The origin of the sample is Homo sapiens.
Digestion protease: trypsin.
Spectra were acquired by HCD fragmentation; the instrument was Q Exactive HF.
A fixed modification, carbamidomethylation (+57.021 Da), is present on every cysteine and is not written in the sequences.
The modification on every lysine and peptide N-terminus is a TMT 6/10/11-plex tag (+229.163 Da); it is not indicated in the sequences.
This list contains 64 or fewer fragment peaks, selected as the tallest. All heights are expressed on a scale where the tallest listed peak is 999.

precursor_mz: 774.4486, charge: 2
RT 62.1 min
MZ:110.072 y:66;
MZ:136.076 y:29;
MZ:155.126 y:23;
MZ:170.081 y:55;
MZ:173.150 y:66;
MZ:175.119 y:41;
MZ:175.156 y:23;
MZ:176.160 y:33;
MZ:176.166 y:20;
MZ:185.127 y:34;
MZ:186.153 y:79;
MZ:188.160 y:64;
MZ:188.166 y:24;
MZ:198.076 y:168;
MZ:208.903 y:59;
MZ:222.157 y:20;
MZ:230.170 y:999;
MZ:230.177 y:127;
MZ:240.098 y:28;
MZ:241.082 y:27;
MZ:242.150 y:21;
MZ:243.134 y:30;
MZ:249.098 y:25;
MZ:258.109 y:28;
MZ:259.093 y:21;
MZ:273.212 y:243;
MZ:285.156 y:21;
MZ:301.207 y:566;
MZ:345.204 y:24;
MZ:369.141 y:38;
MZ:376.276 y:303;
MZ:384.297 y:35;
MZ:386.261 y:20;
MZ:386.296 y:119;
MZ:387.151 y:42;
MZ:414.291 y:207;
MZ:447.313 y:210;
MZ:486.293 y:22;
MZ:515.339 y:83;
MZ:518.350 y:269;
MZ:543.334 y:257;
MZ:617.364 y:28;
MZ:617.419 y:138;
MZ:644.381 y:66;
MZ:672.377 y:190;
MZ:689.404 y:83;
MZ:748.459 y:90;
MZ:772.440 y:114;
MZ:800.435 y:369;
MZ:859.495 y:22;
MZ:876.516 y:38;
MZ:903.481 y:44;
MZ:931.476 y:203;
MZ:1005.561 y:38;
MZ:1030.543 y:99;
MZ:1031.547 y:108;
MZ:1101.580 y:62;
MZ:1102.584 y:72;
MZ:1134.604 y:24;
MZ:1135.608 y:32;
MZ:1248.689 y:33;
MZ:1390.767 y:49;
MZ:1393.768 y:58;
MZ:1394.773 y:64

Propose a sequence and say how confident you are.
AIEEQMVAAK - 0.99

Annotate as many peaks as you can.
230.17 intact tag
240.10 int(EQ-H2O)
241.08 int(EE-H2O)
242.15 int(VAA)
243.13 int(IE)
258.11 int(EQ)
259.09 int(EE)
273.21 a1
301.21 b1
369.14 int(EEQ-H2O)
376.28 y1
386.30 a2
387.15 int(EEQ)
414.29 b2
447.31 y2
515.34 a3
518.35 y3
543.33 b3
617.42 y4
644.38 a4
672.38 b4
748.46 y5
772.44 a5
800.44 b5
859.50 y6-NH3
876.52 y6
903.48 a6
931.48 b6
1005.56 y7
1030.54 b7
1031.55 b7 iso1
1101.58 b8
1102.58 b8 iso1
1134.60 y8
1135.61 y8 iso1

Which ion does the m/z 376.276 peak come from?
m/z 376.276 is labelled y1, which refers to the last residue (K), charge 1+.